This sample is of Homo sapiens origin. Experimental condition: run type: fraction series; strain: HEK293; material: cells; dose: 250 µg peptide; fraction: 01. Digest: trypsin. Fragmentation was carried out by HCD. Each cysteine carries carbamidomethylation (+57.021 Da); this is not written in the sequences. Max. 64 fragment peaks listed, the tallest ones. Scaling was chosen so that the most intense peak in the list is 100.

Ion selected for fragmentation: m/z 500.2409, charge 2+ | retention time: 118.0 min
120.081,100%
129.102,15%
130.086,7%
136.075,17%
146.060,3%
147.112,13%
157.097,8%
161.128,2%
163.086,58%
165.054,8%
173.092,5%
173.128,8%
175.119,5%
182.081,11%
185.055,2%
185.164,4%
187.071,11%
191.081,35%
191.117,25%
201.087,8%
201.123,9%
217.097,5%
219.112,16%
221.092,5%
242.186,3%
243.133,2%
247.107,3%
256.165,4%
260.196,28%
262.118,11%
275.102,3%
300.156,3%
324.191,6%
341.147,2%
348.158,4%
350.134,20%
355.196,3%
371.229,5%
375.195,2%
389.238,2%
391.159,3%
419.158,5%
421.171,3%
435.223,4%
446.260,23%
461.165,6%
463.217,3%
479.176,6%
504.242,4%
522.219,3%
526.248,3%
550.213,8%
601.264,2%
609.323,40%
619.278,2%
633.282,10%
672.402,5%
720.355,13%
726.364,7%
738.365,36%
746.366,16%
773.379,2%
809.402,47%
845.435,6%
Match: (+43.01)-FAEYGEIK
Match confidence: high
Modifications: carbamylation on the N-terminus | Theoretical neutral mass: 998.4709 Da | Precursor mass error: -3.7 ppm | Bonds covered: 7 of 7 | Measured neutral mass: 998.467 Da | Order taken from the database: none
Peak assignments: 120.081: F immonium, 129.102: y1-H2O, 130.086: y1-NH3, 136.075: Y immonium, 147.112: y1, 163.086: a1, 173.092: internal AE-CO, 187.071: internal GE, 191.081: b1, 201.087: internal AE, 221.092: internal YG, 242.186: y2-H2O, 243.133: internal EI, 260.196: y2, 262.118: b2, 300.156: internal GEI, 350.134: internal EYG, 371.229: y3-H2O, 389.238: y3, 391.159: b3, 421.171: internal AEYG, 446.260: y4, 463.217: internal YGEI, 479.176: internal EYGE, 609.323: y5, 720.355: y6-H2O, 738.365: y6, 809.402: y7